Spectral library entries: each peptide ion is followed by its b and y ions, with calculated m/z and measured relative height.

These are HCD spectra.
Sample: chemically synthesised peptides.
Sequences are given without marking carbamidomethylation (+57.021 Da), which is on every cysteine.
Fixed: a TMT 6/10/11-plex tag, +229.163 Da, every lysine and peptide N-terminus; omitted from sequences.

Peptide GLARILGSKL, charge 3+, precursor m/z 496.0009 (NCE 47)
productMz 132.10 | h 32 | ion y1
productMz 287.19 | h 436 | ion b1
productMz 314.21 | h 500 | ion b4^2
productMz 370.75 | h 48 | ion b5^2
productMz 400.28 | h 1000 | ion b2
productMz 455.81 | h 48 | ion b7^2
productMz 471.31 | h 742 | ion b3
productMz 489.36 | h 290 | ion y2
productMz 499.32 | h 65 | ion b8^2
productMz 543.86 | h 32 | ion y8^2
productMz 576.39 | h 242 | ion y3
productMz 627.41 | h 32 | ion b4
productMz 633.41 | h 919 | ion y4
productMz 740.50 | h 16 | ion b5
productMz 746.50 | h 371 | ion y5
productMz 859.58 | h 113 | ion y6
productMz 910.60 | h 16 | ion b7
productMz 997.64 | h 81 | ion b8

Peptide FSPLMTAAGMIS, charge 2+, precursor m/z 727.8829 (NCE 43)
productMz 219.13 | h 60 | ion y2
productMz 377.24 | h 120 | ion b1
productMz 464.27 | h 330 | ion b2
productMz 561.32 | h 30 | ion b3
productMz 674.41 | h 1000 | ion b4
productMz 805.45 | h 440 | ion b5
productMz 906.50 | h 170 | ion b6
productMz 977.53 | h 110 | ion b7
productMz 1048.57 | h 80 | ion b8
productMz 1105.59 | h 150 | ion b9

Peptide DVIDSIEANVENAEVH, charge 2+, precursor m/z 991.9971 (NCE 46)
productMz 156.08 | h 1000 | ion y1
productMz 255.15 | h 140 | ion y2
productMz 345.20 | h 610 | ion b1
productMz 384.19 | h 20 | ion y3
productMz 444.27 | h 410 | ion b2
productMz 455.22 | h 10 | ion y4
productMz 557.35 | h 230 | ion b3
productMz 672.38 | h 670 | ion b4
productMz 759.41 | h 620 | ion b5
productMz 872.49 | h 180 | ion b6
productMz 1001.54 | h 220 | ion b7
productMz 1072.57 | h 80 | ion b8
productMz 1186.62 | h 60 | ion b9

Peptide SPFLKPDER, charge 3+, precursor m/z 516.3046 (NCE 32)
productMz 175.12 | h 110 | ion y1
productMz 304.16 | h 680 | ion y2
productMz 317.20 | h 90 | ion b1
productMz 561.32 | h 20 | ion b3
productMz 615.86 | h 90 | ion y8^2
productMz 622.38 | h 1000 | ion b7^2
productMz 674.41 | h 10 | ion b4
productMz 686.90 | h 90 | ion b8^2